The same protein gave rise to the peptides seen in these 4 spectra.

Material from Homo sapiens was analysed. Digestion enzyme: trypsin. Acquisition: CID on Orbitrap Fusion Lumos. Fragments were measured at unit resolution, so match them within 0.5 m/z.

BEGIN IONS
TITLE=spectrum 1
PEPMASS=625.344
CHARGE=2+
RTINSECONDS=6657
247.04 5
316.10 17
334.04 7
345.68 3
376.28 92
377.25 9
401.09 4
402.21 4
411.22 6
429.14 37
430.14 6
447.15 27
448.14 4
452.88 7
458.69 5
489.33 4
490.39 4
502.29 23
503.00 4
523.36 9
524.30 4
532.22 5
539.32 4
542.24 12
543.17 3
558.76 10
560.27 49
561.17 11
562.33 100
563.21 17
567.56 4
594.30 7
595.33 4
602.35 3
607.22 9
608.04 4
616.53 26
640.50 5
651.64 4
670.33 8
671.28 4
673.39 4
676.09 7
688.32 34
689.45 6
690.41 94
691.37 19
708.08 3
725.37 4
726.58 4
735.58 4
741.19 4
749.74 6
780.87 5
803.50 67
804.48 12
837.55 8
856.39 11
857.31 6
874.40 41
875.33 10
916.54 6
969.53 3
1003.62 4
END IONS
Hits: {"DMSIIQWK(+229.16)": "99%"}
Peak identities: b2 (247.04); b3-H2O (316.10); b3 (334.04); y1 (376.28); y1 M+1 (377.25); y4++ (402.21); b4-H2O (429.14); b4-H2O M+1 (430.14); b4 (447.15); b4 M+1 (448.14); y6++ (502.29); b5-H2O (542.24); b5-H2O M+1 (543.17); b5 (560.27); b5 M+1 (561.17); y2 (562.33); y2 M+1 (563.21); prec-H2O++ (616.53); b6-H2O (670.33); y3-NH3 (673.39); b6 (688.32); b6 M+1 (689.45); y3 (690.41); y3 M+1 (691.37); y4 (803.50); y4 M+1 (804.48); b7-H2O (856.39); b7 (874.40); b7 M+1 (875.33); y5 (916.54); y6 (1003.62)

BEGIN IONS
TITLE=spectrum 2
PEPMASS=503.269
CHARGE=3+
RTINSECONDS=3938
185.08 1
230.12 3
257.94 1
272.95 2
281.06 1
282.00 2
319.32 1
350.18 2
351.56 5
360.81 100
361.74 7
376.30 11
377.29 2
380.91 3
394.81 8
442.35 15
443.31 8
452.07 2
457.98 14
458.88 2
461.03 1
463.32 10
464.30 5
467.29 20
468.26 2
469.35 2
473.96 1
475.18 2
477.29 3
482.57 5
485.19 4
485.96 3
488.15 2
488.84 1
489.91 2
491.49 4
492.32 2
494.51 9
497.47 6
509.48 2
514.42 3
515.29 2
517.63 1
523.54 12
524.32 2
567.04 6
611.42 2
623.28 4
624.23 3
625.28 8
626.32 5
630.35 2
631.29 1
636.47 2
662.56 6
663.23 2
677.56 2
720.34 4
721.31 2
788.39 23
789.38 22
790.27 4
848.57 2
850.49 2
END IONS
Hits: {"VHLFQYPC(+57.02)SK(+229.16)": "99%"}
Peak identities: y4++ (360.81); y1 (376.30); y1 M+1 (377.29); b6++ (394.81); y5++ (442.35); y2 (463.32); b8++ (523.54); y3 (623.28); b5 (625.28); y4 (720.34); y4 M+1 (721.31); b6 (788.39)

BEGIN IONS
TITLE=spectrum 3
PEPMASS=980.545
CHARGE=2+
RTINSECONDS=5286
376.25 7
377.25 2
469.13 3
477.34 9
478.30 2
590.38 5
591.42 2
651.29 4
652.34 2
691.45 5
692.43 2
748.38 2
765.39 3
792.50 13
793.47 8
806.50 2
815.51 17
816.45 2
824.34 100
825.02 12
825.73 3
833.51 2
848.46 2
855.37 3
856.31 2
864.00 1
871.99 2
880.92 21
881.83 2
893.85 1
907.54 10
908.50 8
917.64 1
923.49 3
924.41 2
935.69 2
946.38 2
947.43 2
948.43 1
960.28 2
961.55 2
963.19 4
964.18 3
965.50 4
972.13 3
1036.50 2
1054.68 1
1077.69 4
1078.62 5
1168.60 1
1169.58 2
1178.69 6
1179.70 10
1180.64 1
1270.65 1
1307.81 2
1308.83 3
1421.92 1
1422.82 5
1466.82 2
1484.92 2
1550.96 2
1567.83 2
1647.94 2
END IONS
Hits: {"LSLPQNETVADTTLTK(+229.16)": "99%"}
Peak identities: y1 (376.25); y1 M+1 (377.25); y2 (477.34); y2 M+1 (478.30); y3 (590.38); y3 M+1 (591.42); y4 (691.45); y4 M+1 (692.43); b7-NH3 (765.39); y5 (792.50); y5 M+1 (793.47); y13++ (824.34); a8 (855.37); y14++ (880.92); y6 (907.54); y7-NH3 (961.55); b9-NH3 (965.50); y8 (1077.69); b11 (1168.60); y9 (1178.69); b14-NH3 (1466.82)

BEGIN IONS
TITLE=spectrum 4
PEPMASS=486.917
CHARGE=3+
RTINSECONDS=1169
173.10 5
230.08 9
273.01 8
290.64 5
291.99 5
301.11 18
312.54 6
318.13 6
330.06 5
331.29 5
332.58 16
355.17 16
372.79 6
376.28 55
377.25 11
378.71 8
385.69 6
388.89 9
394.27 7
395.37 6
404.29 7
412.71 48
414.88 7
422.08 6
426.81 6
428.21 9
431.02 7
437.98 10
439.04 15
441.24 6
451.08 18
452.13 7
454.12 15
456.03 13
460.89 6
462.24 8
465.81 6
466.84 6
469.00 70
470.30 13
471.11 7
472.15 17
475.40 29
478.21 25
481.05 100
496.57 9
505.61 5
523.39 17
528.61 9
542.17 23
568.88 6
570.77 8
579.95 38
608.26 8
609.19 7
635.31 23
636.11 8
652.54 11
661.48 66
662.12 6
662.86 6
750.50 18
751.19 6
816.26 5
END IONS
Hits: {"HYLGHTDC(+57.02)VK(+229.16)": "99%"}
Peak identities: b2 (301.11); b6++ (355.17); y1 (376.28); y1 M+1 (377.25); b7++ (412.71); y2 (475.40); prec-H2O+++ (481.05); y7++ (523.39); b9++ (542.17); y8++ (579.95); b5 (608.26); y3 (635.31); y3 M+1 (636.11); y9-H2O++ (652.54); y9++ (661.48); y4 (750.50)

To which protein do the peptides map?
Echinoderm microtubule-associated protein-like 4 (EML4, Q9HC35).

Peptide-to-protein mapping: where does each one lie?
HYLGHTDCVK (304-313), VHLFQYPCSK (813-822), DMSIIQWK (856-863), LSLPQNETVADTTLTK (868-883).

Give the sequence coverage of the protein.
Covered: 44 of 981 residues = 4%.